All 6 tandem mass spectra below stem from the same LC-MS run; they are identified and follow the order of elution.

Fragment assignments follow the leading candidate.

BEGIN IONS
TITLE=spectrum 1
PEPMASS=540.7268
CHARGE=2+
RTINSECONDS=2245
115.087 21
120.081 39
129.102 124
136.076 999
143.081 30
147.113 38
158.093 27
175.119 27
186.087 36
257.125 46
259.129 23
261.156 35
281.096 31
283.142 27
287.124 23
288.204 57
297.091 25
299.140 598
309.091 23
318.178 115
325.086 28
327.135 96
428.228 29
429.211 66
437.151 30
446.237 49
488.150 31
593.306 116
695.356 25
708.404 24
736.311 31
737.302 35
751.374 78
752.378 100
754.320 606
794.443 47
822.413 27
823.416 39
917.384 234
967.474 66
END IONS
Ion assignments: [(136.08, "immonium Y"), (754.32, "y6+"), (299.14, "a2+"), (917.38, "y7+"), (129.10, "y1-H2O+"), (593.31, "y5+"), (318.18, "y3+"), (327.14, "b2+"), (429.21, "y4-NH3+"), (446.24, "y4+"), (120.08, "immonium F"), (147.11, "y1+"), (186.09, "internal QG"), (737.30, "y6-NH3+"), (261.16, "y2+"), (488.15, "b3+"), (281.10, "internal C[+58.0055]F-CO"), (437.15, "internal C[+58.0055]FQ"), (428.23, "y4-H2O+"), (325.09, "internal YC[+58.0055]"), (158.09, "internal QG-CO"), (297.09, "internal YC[+58.0055]-CO"), (309.09, "internal C[+58.0055]F")]
ID: YYC[+58.0055]FQGNK
Confidence: 90%
Precursor neutral mass: 1079.439 Da

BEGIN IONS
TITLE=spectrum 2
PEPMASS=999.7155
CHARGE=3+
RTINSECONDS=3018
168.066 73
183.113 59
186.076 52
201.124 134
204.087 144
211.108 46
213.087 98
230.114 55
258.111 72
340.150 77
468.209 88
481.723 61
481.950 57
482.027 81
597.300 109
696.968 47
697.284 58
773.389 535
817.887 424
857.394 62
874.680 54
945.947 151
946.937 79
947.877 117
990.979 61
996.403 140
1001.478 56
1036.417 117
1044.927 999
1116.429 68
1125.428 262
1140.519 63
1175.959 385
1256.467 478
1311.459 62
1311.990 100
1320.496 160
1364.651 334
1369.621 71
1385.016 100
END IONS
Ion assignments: [(1044.93, "y18++"), (1256.47, "y21++"), (1175.96, "y20++"), (1125.43, "y19++"), (1320.50, "y22++"), (996.40, "y17++"), (201.12, "a2+"), (947.88, "y16++"), (1036.42, "y18-NH3++"), (597.30, "y5+"), (1385.02, "y23++"), (1311.99, "y22-NH3++"), (468.21, "b4-H2O+"), (340.15, "b3-H2O+"), (258.11, "internal EQ"), (1116.43, "y9+"), (230.11, "internal EQ-CO"), (211.11, "b2-H2O+")]
ID: EVEQC[+58.0055]TC[+58.0055]PPGYRGPSC[+58.0055]QDC[+58.0055]DTGYTR
Confidence: 90%
Precursor neutral mass: 2996.125 Da

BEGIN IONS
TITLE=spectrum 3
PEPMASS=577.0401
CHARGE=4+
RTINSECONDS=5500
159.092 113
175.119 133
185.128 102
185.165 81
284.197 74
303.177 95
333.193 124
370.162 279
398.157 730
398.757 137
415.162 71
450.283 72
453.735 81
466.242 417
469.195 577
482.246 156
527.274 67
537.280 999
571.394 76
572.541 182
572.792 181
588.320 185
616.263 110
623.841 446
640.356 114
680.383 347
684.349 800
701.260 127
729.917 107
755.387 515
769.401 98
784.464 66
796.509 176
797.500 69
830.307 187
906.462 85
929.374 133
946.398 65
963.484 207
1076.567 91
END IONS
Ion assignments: [(623.84, "y11++"), (680.38, "y12++"), (963.48, "y8+"), (830.31, "b7-NH3+"), (588.32, "y10++"), (572.54, "prec-H2O++++"), (572.79, "prec-NH3++++"), (482.25, "y8++"), (929.37, "b8-NH3+"), (701.26, "b6-NH3+"), (333.19, "y2+"), (640.36, "y5+"), (159.09, "immonium W"), (729.92, "y13++"), (769.40, "y6+"), (1076.57, "y9+"), (906.46, "y7+"), (453.74, "y7++"), (284.20, "internal VLA"), (415.16, "b7-H2O++"), (527.27, "y4+"), (946.40, "b8+")]
ID: QGC[+58.0055]KNEEVLAVLGHELGHWK
Confidence: 90%
Precursor neutral mass: 2304.131 Da

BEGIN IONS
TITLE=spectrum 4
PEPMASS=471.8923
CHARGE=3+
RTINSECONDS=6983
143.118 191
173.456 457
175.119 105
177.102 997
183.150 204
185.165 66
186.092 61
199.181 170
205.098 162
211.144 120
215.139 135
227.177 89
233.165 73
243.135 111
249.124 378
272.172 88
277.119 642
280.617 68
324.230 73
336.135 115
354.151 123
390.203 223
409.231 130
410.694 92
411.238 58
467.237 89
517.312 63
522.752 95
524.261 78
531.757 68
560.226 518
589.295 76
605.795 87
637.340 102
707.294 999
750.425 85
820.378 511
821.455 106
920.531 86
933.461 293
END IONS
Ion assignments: [(707.29, "y5+"), (177.10, "a2+"), (277.12, "internal FE"), (560.23, "y4+"), (820.38, "y6+"), (249.12, "internal FE-CO"), (933.46, "y7+"), (390.20, "internal FEL"), (199.18, "internal LL-CO"), (205.10, "b2+"), (215.14, "internal EL-CO"), (354.15, "y5++"), (336.14, "y2+"), (243.14, "internal EL"), (175.12, "y1+"), (522.75, "y8-H2O++"), (410.69, "y6++"), (227.18, "internal LL"), (467.24, "y7++"), (531.76, "y8++"), (280.62, "y4++")]
ID: GFFELLFSHC[+58.0055]R
Confidence: 90%
Precursor neutral mass: 1412.655 Da
Likely interfering peptide: GLPLLVALLDHPR [z=3] - y2+ 272.17, y3+ 409.23, y4+ 524.26, y5+ 637.34, y6+ 750.43, y7+ 821.46, y8+ 920.53

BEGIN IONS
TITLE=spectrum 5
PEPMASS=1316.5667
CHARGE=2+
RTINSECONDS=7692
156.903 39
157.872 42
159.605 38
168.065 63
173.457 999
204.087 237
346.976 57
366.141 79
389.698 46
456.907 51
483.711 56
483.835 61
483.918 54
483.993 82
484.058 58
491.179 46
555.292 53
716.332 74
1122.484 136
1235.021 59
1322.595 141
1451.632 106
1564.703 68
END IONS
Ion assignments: [(1322.60, "y12+"), (1122.48, "y10+"), (1451.63, "y13+"), (716.33, "y7+"), (1564.70, "y14+"), (491.18, "b4+")]
ID: C[+58.0055]TVEYGEDLLESIQDYSQGGPDR
Confidence: 90%
Precursor neutral mass: 2631.119 Da

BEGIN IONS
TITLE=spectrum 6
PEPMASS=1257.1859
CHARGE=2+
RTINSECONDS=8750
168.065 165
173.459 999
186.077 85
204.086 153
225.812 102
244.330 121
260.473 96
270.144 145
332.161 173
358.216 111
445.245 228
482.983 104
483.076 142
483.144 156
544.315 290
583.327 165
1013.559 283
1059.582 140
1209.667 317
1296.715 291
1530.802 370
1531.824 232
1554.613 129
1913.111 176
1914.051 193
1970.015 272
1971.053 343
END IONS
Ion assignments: [(1530.80, "y14+"), (1209.67, "y11+"), (1296.72, "y12+"), (544.32, "b5+"), (1013.56, "y9+"), (1970.02, "y19+"), (1531.82, "y14+ isotope"), (445.25, "b4+"), (332.16, "b3+"), (583.33, "b6-H2O+"), (358.22, "internal PFL")]
ID: SPFLVGPVSVSFSPVPSLAEIVER
Confidence: 90%
Monoisotopic mass: 2512.3577 Da | Explained intensity: 46% | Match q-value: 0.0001 | Precursor neutral mass: 2512.357 Da

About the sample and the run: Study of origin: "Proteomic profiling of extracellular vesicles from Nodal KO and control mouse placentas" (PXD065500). Origin (species): Mus musculus. The sample: material: placental extracellular vesicles; time: embryonic day 10.5; extract: size exclusion chromatography EVs, gel band. Digestion of the proteins employed trypsin. Spectrometer: Orbitrap Fusion.